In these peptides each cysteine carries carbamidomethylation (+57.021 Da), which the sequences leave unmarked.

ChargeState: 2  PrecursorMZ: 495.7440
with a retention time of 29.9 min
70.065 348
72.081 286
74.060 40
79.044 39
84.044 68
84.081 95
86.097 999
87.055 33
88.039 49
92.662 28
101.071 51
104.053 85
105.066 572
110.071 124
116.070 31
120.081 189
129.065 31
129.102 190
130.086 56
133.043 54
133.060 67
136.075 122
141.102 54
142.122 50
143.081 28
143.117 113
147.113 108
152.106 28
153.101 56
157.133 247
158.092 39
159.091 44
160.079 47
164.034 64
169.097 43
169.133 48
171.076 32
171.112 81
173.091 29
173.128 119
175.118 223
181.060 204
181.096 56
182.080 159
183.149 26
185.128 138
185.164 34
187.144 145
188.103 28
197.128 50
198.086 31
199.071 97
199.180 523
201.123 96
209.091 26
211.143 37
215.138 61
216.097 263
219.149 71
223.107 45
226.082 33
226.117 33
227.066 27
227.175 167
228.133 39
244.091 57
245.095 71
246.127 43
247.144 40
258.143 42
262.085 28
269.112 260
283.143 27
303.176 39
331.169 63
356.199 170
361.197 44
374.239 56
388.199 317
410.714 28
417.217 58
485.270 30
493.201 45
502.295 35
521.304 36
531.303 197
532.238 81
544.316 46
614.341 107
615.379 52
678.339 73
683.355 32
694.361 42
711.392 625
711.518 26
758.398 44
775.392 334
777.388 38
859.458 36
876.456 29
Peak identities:
y1 +R	175.118
y2 +W	361.197
y4 +GL	531.303
y5 +M[+15.9949]	678.339
y6 +P	775.392
y6(2+)	388.199
b2 +SQ	216.097
y1-NH3	158.092
y5-CH4SO	614.341
y6-CH4SO	711.392
y6-CH4SO(2+)	356.199
b2-H2O	198.086
b2-NH3	199.071
a2	188.103
Imm-P	70.065
Imm-Q-NH3	84.044
Imm-L/I	86.097
Imm-Q	101.071
Imm-M	104.053
Imm-W	159.091
Best hit: SQPM[+15.9949]GLWR (near certain, 99%)
Formula: C43H67N13O12S
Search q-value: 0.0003
Taxon: Homo sapiens
Neutral mass: 989.473 Da
Order not shown by the fragments: S1-Q2, G5-L6
Probable second peptide in the scan: LTCLQNLK, charge 2, m/z 495.27; its peaks: y1 147.113, b2 215.138, y3 374.239, y4 502.295, y5 615.379, y7 876.456

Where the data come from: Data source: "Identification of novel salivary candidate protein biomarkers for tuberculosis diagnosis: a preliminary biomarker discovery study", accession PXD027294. The sample comes from Homo sapiens. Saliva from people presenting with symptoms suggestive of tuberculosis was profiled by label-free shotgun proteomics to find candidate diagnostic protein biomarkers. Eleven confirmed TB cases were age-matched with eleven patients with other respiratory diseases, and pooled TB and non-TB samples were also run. Sample details: material: saliva. Peptides were generated by digestion with trypsin. MS2 spectra: HCD, acquired on Q Exactive.